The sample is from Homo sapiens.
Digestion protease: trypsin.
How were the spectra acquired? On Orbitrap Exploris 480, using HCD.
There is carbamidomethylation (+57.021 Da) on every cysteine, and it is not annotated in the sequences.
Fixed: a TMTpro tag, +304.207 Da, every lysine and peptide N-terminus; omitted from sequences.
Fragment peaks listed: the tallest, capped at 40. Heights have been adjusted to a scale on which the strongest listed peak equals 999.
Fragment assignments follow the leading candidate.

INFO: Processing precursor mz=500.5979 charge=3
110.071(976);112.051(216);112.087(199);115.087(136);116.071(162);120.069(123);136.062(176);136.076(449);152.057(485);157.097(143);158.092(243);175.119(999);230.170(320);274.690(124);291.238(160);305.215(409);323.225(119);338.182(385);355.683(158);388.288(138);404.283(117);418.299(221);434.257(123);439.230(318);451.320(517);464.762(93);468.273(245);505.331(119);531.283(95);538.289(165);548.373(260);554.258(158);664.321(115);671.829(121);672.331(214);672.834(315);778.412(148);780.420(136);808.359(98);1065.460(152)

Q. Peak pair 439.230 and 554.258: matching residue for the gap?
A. The spacing of 115.028 matches aspartate (D), whose residue mass is 115.027.

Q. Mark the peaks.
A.
- y1, 175.119
- y3, 439.230
- y4, 554.258
- y5++, 355.683
- b1, 418.299
- b6++, 531.283
- y1-NH3, 158.092
- y6-NH3, 808.359
- y8-NH3, 1065.460
- b5-H2O++, 464.762
- immonium R-NH3, 112.087
- immonium Y, 136.076
- whole tag, 305.215

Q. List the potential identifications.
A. LEQDRDYTR
Estimated confidence: 0.99

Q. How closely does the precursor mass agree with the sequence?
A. By calculation the m/z is 500.5973, which means an error of +1.2 ppm.

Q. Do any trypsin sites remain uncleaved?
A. The peptide has 1, after R5.

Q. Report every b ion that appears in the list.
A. b1 and b6.